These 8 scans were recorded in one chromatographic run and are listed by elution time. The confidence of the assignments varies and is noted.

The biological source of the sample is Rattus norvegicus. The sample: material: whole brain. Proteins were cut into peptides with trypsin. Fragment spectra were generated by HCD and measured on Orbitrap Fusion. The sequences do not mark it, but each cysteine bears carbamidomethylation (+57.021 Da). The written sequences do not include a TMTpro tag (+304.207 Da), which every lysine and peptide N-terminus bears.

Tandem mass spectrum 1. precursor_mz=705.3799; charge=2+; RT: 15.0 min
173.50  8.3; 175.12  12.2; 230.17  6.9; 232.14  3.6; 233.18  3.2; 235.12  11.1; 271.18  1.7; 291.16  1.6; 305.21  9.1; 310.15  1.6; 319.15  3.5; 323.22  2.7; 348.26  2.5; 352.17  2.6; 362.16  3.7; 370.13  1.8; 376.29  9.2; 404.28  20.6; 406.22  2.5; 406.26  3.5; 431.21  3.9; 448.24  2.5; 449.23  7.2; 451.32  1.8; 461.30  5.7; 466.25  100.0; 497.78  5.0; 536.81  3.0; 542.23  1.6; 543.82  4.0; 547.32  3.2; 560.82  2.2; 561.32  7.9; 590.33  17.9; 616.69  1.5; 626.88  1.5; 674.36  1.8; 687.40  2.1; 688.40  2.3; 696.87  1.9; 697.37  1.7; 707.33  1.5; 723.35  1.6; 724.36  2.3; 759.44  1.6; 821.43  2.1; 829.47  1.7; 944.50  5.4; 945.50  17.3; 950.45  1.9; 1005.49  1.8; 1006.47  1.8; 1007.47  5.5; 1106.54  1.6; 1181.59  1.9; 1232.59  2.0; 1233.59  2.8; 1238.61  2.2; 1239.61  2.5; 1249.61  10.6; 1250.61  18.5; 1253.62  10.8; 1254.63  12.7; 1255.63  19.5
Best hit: VGPEAADPHGR
Confidence: 90%
Other contenders: nothing close
Interpreted peaks:
- 175.12: y1+
- 232.14: y2+
- 235.12: internal PH
- 305.21: cleaved tag
- 352.17: y3-NH3+
- 376.29: a1+
- 404.28: b1+
- 448.24: y4-H2O+
- 449.23: y4-NH3+
- 461.30: b2+
- 466.25: y4+
- 687.40: b4+
- 723.35: y7+
- 829.47: b6+
- 944.50: b7+
- 1006.47: y10+

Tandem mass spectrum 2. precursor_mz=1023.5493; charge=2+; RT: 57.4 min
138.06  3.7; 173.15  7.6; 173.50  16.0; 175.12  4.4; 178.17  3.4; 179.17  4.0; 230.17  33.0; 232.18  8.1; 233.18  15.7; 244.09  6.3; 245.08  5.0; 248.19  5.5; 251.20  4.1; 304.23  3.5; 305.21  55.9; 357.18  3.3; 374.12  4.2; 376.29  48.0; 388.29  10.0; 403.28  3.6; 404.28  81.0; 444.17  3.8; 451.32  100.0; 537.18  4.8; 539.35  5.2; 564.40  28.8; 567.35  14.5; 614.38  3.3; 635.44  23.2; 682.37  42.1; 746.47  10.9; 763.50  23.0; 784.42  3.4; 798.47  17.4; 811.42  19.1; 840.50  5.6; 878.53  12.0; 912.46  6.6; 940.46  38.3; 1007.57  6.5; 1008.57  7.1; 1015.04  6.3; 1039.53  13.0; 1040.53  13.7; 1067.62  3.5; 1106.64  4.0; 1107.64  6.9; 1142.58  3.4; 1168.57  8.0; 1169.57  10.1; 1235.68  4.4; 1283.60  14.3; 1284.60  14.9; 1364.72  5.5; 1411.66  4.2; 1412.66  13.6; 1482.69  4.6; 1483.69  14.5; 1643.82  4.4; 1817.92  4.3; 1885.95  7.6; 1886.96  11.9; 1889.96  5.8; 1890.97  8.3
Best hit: VYDEEVEDQALK
Confidence: 99%
Other contenders: nothing close
Interpreted peaks:
- 244.09: internal DQ
- 245.08: internal DE
- 305.21: cleaved tag
- 374.12: internal DEE
- 376.29: a1+
- 404.28: b1+
- 444.17: internal EDQA
- 451.32: y1+
- 537.18: internal YDEE
- 539.35: a2+
- 564.40: y2+
- 567.35: b2+
- 635.44: y3+
- 682.37: b3+
- 746.47: y4-NH3+
- 763.50: y4+
- 811.42: b4+
- 878.53: y5+
- 912.46: a5+
- 940.46: b5+
- 1007.57: y6+
- 1008.57: y6+ 13C
- 1015.04: precursor-NH3++
- 1039.53: b6+
- 1040.53: b6+ 13C
- 1106.64: y7+
- 1168.57: b7+
- 1169.57: b7+ 13C
- 1235.68: y8+
- 1283.60: b8+
- 1284.60: b8+ 13C
- 1364.72: y9+
- 1411.66: b9+
- 1482.69: b10+

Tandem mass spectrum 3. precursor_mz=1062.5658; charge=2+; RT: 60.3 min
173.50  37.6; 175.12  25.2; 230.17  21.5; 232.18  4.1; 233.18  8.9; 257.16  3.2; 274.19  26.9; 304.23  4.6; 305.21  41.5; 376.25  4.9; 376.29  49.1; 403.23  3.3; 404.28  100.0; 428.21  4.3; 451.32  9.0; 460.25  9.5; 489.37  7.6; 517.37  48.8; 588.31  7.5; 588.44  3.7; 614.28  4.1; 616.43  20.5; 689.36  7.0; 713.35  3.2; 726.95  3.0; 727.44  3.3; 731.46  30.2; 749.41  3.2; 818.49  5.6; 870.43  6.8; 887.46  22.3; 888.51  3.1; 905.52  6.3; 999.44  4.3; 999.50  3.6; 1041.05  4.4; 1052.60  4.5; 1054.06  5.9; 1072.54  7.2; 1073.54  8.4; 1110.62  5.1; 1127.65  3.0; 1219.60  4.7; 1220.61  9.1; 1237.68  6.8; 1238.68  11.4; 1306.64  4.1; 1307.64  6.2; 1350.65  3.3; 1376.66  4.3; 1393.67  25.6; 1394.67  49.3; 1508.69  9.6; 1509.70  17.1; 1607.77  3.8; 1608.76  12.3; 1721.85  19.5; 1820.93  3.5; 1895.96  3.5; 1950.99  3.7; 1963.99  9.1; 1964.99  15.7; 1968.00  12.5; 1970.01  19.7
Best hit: VLVDSSFGQPTTQGEVR
Confidence: 99%
Other contenders: nothing close
Interpreted peaks:
- 175.12: y1+
- 257.16: y2-NH3+
- 274.19: y2+
- 305.21: cleaved tag
- 376.29: a1+
- 403.23: y3+
- 404.28: b1+
- 428.21: internal QPTT
- 460.25: y4+
- 489.37: a2+
- 517.37: b2+
- 588.31: y5+
- 588.44: a3+
- 614.28: internal PTTQGE
- 616.43: b3+
- 689.36: y6+
- 731.46: b4+
- 818.49: b5+
- 870.43: y8-NH3+
- 887.46: y8+
- 905.52: b6+
- 1052.60: b7+
- 1054.06: precursor-NH3++
- 1072.54: y10+
- 1073.54: y10+ 13C
- 1219.60: y11+
- 1237.68: b9+
- 1306.64: y12+
- 1307.64: y12+ 13C
- 1393.67: y13+
- 1508.69: y14+
- 1509.70: y14+ 13C
- 1607.77: y15+

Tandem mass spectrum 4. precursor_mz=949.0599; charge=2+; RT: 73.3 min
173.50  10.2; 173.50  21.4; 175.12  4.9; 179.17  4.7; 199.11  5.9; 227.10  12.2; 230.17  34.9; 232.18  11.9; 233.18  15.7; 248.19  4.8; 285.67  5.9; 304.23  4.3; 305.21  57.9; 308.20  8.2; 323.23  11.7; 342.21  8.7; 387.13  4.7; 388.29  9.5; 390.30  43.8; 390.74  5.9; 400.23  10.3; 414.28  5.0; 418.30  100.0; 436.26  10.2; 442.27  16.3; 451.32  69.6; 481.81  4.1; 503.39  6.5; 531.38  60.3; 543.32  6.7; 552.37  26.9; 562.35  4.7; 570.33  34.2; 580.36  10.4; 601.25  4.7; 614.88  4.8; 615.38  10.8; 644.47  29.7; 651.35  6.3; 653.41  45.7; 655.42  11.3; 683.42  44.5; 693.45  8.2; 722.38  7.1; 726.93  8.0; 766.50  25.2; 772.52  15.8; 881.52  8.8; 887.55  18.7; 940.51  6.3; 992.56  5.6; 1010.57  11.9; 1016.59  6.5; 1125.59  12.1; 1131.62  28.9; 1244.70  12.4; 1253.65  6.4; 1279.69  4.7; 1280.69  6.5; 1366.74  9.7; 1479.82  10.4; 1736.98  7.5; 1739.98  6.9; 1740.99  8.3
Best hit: IILQDEDITTK
Confidence: 99%
Other contenders: nothing close
Interpreted peaks:
- 305.21: cleaved tag
- 390.30: a1+
- 418.30: b1+
- 451.32: y1+
- 503.39: a2+
- 531.38: b2+
- 552.37: y2+
- 644.47: b3+
- 653.41: y3+
- 766.50: y4+
- 772.52: b4+
- 881.52: y5+
- 887.55: b5+
- 992.56: y6-H2O+
- 1010.57: y6+
- 1016.59: b6+
- 1125.59: y7+
- 1131.62: b7+
- 1244.70: b8+
- 1253.65: y8+
- 1366.74: y9+
- 1479.82: y10+
Probable second peptide in the scan: HQLPPLQTNACPELSCLEK, 3+, precursor 948.51. Ions: b2+ 570.33, y2+ 580.36, b3+ 683.42, y3+ 693.45, y5+ 940.51, y8+ 1279.69

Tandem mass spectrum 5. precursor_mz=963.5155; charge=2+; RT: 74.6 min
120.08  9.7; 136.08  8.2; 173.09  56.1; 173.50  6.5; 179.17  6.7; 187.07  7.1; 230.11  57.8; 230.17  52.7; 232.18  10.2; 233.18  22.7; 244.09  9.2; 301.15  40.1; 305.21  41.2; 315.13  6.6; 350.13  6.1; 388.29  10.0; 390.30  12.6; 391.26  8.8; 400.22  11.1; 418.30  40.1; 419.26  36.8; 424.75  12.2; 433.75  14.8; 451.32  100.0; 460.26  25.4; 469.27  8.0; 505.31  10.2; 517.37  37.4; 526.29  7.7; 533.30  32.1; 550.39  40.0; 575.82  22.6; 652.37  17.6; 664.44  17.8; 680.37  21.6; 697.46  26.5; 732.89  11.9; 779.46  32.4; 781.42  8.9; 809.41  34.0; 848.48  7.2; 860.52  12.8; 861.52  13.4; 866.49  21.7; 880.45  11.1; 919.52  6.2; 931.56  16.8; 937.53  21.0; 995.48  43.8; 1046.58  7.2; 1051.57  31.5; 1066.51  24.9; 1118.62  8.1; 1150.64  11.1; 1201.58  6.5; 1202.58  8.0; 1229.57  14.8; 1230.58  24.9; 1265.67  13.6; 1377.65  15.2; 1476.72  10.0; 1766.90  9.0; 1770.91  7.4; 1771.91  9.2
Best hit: NNFEADAYFVK
Confidence: 99%
Other contenders: nothing close
Interpreted peaks:
- 120.08: imm(F)
- 136.08: imm(Y)
- 305.21: cleaved tag
- 350.13: internal DAY
- 391.26: a1+
- 419.26: b1+
- 451.32: y1+
- 505.31: a2+
- 533.30: b2+
- 550.39: y2+
- 652.37: a3+
- 680.37: b3+
- 697.46: y3+
- 781.42: a4+
- 809.41: b4+
- 860.52: y4+
- 861.52: y4+ 13C
- 880.45: b5+
- 931.56: y5+
- 995.48: b6+
- 1046.58: y6+
- 1066.51: b7+
- 1201.58: a8+
- 1202.58: a8+ 13C
- 1229.57: b8+

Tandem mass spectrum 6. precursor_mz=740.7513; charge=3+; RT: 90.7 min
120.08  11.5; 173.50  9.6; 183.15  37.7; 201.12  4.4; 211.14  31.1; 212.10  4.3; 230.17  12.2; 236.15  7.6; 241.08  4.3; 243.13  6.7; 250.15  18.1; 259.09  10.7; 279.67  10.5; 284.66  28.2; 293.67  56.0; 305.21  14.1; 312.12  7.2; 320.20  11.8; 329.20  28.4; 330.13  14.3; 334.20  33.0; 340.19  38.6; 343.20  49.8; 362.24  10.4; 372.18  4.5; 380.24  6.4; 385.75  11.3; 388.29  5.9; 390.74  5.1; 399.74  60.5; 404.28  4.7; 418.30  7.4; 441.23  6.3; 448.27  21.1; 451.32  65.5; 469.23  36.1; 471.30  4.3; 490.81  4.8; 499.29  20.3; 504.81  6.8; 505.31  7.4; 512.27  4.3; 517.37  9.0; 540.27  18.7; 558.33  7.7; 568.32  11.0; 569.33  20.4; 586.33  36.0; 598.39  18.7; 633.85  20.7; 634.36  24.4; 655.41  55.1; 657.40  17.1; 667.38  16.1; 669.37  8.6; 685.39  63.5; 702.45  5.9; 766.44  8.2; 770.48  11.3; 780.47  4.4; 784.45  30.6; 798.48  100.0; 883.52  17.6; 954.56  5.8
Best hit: GHSVLPLEEAVEGFK
Confidence: 90%
Other contenders: nothing close
Interpreted peaks:
- 120.08: imm(F)
- 183.15: internal LP-CO
- 211.14: internal LP
- 241.08: internal EE-H2O
- 243.13: internal LE
- 250.15: b2++
- 259.09: internal EE
- 284.66: b3-H2O++
- 293.67: b3++
- 305.21: cleaved tag
- 312.12: internal EEA-H2O
- 330.13: internal EEA
- 334.20: b4-H2O++
- 340.19: internal PLE
- 343.20: b4++
- 362.24: b1+
- 372.18: internal LEE
- 390.74: b5-H2O++
- 399.74: b5++
- 448.27: b6++
- 451.32: y1+
- 469.23: internal PLEE
- 471.30: a2+
- 499.29: b2+
- 504.81: b7++
- 505.31: b7++ 13C
- 540.27: internal PLEEA
- 558.33: a3+
- 568.32: b3-H2O+
- 569.33: b8++
- 586.33: b3+
- 598.39: y2+
- 633.85: b9++
- 634.36: b9++ 13C
- 655.41: y3+
- 657.40: a4+
- 667.38: b4-H2O+
- 669.37: b10++
- 685.39: b4+
- 766.44: y4-H2O+
- 770.48: a5+
- 780.47: b5-H2O+
- 784.45: y4+
- 798.48: b5+
- 883.52: y5+
- 954.56: y6+

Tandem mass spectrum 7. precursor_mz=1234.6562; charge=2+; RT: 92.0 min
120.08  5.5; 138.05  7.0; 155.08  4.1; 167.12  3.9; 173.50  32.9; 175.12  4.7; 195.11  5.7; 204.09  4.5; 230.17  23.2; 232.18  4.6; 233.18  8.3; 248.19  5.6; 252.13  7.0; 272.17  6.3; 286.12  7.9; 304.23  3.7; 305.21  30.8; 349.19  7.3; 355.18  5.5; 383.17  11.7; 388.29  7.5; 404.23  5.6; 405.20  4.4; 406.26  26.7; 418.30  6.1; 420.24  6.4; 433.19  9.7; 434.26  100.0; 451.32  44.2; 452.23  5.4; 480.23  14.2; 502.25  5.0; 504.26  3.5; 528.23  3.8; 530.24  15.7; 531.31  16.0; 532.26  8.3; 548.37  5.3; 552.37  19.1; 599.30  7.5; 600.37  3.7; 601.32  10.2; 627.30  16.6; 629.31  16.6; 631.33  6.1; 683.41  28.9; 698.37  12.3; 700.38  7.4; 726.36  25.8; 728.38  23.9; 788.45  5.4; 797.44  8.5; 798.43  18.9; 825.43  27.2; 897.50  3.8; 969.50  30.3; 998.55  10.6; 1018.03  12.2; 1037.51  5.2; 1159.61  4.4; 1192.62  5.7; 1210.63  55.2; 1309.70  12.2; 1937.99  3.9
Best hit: EPPPGMFVVPDTVDMTK
Confidence: 99%
Other contenders: nothing close
Interpreted peaks:
- 120.08: imm(F)
- 155.08: internal PG
- 167.12: internal PP-CO
- 195.11: internal PP
- 252.13: internal PPG
- 286.12: internal PGM
- 305.21: cleaved tag
- 349.19: internal PPPG
- 383.17: internal PPGM
- 406.26: a1+
- 433.19: internal PGMF
- 434.26: b1+
- 451.32: y1+
- 480.23: internal PPPGM
- 528.23: internal PDTVD
- 530.24: internal PPGMF
- 531.31: b2+
- 532.26: internal PGMFV
- 552.37: y2+
- 600.37: a3+
- 627.30: internal PPPGMF
- 629.31: internal PPGMFV
- 631.33: internal PGMFVV
- 683.41: y3+
- 798.43: y4+
- 897.50: y5+
- 969.50: y15++
- 998.55: y6+
- 1018.03: y16++
- 1159.61: b8+
- 1192.62: y8-H2O+
- 1210.63: y8+
- 1309.70: y9+
- 1937.99: y15+

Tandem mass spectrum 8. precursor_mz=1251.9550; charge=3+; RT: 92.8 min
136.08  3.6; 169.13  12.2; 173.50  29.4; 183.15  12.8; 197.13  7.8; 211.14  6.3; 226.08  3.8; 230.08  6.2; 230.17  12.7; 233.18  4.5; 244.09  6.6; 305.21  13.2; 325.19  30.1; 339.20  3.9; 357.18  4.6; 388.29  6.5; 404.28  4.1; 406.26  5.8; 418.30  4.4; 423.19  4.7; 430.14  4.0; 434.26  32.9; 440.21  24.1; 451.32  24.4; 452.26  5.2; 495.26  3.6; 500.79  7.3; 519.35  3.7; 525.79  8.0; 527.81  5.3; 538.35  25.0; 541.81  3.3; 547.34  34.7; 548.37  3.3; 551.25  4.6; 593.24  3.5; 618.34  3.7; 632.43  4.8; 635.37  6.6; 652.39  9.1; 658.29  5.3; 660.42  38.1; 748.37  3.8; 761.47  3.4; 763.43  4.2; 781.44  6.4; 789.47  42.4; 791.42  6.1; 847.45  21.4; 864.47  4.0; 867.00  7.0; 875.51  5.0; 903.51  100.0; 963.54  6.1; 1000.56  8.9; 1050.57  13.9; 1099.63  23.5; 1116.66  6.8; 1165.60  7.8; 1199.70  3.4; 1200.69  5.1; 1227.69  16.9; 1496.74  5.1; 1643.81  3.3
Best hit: ELLENPVQPINDMSYFGCLDSVM(ox)ENSK
Confidence: 55%
Other contenders: ELLENPVQPINDM(ox)SYFGCLDSVMENSK (35%)
Too few site-determining ions to place the modification firmly.
Interpreted peaks under the best match:
- 136.08: imm(Y)
- 169.13: internal PV-CO
- 183.15: internal PI-CO
- 197.13: internal PV
- 211.14: internal PI
- 226.08: internal EN-H2O
- 230.08: internal ND
- 244.09: internal EN
- 305.21: cleaved tag
- 325.19: internal PVQ
- 339.20: internal QPI
- 357.18: internal LEN
- 406.26: a1+
- 434.26: b1+
- 440.21: internal ENPV
- 451.32: y1+
- 519.35: a2+
- 538.35: y2+
- 547.34: b2+
- 632.43: a3+
- 635.37: y3-NH3+
- 652.39: y3+
- 658.29: internal PINDMS
- 660.42: b3+
- 761.47: a4+
- 763.43: y4-H2O+
- 781.44: y4+
- 789.47: b4+
- 864.47: y5-CH4SO+
- 875.51: a5+
- 903.51: b5+
- 963.54: y6-CH4SO+
- 1000.56: b6+
- 1050.57: y7-CH4SO+
- 1099.63: b7+
- 1165.60: y8-CH4SO+
- 1199.70: a8+
- 1227.69: b8+